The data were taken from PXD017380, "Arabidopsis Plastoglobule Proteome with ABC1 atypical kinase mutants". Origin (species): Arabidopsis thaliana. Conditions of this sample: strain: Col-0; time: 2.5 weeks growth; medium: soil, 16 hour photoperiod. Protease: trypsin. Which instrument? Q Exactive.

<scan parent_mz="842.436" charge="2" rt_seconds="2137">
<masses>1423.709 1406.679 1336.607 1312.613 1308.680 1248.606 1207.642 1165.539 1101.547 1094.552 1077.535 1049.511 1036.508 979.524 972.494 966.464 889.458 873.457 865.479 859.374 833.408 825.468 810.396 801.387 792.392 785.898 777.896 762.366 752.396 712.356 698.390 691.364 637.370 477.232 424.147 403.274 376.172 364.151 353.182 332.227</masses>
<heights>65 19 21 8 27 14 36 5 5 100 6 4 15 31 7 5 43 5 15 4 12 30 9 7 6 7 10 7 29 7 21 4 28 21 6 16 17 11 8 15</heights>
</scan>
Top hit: LFDTIDNLDYAAK(cam)K (confidence 70%); or LFDTIDNLDYAAKK(cam) (confidence 5%)
The peaks do not settle the modification site.
Fragment assignments (top candidate): 332.227 [y(2)+] | 364.151 [FDT internal] | 477.232 [b(4)+] | 637.370 [y(5)+] | 712.356 [y(12)++] | 752.396 [y(6)+] | 785.898 [y(13)++] | 801.387 [b(7)-H2O+] | 865.479 [y(7)+] | 979.524 [y(8)+] | 1077.535 [y(9)-NH3+] | 1094.552 [y(9)+] | 1207.642 [y(10)+] | 1308.680 [y(11)+] | 1406.679 [y(12)-NH3+] | 1423.709 [y(12)+]